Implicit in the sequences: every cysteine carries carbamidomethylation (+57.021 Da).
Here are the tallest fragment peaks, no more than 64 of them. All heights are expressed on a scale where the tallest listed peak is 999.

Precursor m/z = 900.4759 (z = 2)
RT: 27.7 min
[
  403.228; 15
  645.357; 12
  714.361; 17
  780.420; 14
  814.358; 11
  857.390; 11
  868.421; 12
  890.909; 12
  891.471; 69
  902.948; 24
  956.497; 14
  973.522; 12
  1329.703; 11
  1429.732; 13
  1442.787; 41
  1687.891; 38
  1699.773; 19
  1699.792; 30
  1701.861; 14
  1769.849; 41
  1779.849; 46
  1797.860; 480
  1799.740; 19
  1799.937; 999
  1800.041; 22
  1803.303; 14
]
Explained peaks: 403.228 is y4 | 645.357 is y6 | 1329.703 is y12 | 1442.787 is y13 | 714.361 is b6 | 956.497 is b8 | 891.471 is parent-H2O++ | 1799.937 is parent
Peptide call: EIDLKDLEAQIEAANK (prob. 0.90)
Modified residues: none
Formula: C77H130N20O29
Calculated monoisotopic mass: 1798.9313 Da
Error: +3.3 ppm
Backbone bonds with an ion: 6 of 15
From protein: Myosin-10 (Myh10, Q61879)
Location: 1623-1638
Precursor neutral mass: 1798.937 Da
Order not fixed by the main ion series: E1-D3, K5-D6, L7-E8, A9-Q10, I11-E12, A13-K16

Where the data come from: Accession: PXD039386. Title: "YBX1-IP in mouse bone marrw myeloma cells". The sample material stems from Mus musculus. Conditions of this sample: material: bone marrow myeloma cells; treatment: immunoprecipitation with anti-YBX1 antibody; extract: YBX1 immunoprecipitate, in-gel trypsin digest. Proteolysis: trypsin. Which instrument and fragmentation? Q Exactive HF and CID.